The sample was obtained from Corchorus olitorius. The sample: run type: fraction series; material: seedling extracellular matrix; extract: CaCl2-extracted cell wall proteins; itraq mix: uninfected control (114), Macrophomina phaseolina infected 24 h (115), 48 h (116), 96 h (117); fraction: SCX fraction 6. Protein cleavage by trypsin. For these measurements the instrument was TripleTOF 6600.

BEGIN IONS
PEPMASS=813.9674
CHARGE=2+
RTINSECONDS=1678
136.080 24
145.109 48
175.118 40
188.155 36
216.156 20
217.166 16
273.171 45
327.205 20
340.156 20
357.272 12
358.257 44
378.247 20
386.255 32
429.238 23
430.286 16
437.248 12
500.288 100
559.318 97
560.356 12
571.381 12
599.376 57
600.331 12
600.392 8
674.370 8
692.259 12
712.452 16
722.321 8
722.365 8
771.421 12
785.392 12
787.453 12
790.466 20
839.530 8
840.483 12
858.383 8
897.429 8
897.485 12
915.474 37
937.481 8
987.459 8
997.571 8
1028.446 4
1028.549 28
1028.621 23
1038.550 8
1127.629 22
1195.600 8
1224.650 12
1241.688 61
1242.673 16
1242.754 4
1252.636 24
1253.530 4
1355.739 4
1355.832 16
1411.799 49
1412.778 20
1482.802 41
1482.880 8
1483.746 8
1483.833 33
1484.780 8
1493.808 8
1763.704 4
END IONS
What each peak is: y1 175.12, y4 430.29, y5 559.32, y6 674.37, y7 787.45, y8 915.47, y9 1028.55, y10 1127.63, y11 1241.69, y13 1411.80, b2 273.17, b3 386.26, b4 500.29, b5 599.38, b6 712.45, b7 840.48, y8-H2O 897.49, y11-NH3 1224.65, a1 188.16, a3 358.26, INV internal 327.21, intact tag 145.11, y11+i 1242.67
Peptide call: [+144.1021]-AGINVIQIDEAALR, 99%
Chemical formula: C68[13C]3H123N20[15N]O22
Explained intensity: 60%
Observed mass: 1625.920 Da
Order not fixed by the main ion series: A11-L13